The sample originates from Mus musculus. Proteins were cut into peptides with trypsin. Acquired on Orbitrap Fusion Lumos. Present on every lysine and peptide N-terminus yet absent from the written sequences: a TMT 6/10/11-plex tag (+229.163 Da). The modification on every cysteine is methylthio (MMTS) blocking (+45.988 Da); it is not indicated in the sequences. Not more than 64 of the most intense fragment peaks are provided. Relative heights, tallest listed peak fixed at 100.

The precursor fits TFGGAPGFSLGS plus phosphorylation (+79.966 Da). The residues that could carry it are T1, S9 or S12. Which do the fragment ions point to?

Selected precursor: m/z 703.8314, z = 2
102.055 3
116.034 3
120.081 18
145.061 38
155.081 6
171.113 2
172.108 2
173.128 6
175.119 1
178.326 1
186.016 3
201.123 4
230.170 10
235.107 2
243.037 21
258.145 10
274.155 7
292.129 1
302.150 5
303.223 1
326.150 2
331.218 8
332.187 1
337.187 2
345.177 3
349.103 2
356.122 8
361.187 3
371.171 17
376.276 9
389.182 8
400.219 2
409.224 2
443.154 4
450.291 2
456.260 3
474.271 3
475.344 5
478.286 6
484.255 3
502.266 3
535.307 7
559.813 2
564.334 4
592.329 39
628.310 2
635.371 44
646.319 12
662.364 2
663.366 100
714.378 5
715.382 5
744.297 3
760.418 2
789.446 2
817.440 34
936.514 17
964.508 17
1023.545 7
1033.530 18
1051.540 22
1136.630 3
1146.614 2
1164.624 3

Ion evidence (y(2) at 243.037, y(3) at 356.122 and b(9) at 1051.540) fits S12, not S9. b(4) at 592.329, b(5) at 663.366 and b(7) at 817.440 can be matched with the modification on S12, but not with it on T1. Modification site S12, peptide TFGGAPGFSLGS(+79.97).

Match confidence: almost certain, 99%
Peak labels:
120.081  immonium F
145.061  y(2)-H3PO4
155.081  internal PG
171.113  internal LG
173.128  internal SL-CO
186.016  y(1)
201.123  internal SL
230.170  tag ion
235.107  internal FS
243.037  y(2)
258.145  y(3)-H3PO4
292.129  internal GFS
302.150  internal PGF
303.223  a(1)
331.218  b(1)
345.177  y(4)-H3PO4
356.122  y(3)
389.182  internal PGFS
443.154  y(4)
450.291  a(2)
478.286  b(2)
502.266  internal PGFSL
535.307  b(3)
564.334  a(4)
592.329  b(4)
635.371  a(5)
646.319  y(7)-H3PO4
663.366  b(5)
744.297  y(7)
760.418  b(6)
789.446  a(7)
817.440  b(7)
936.514  a(8)
964.508  b(8)
1023.545  a(9)
1033.530  b(9)-H2O
1051.540  b(9)
1136.630  a(10)
1146.614  b(10)-H2O
1164.624  b(10)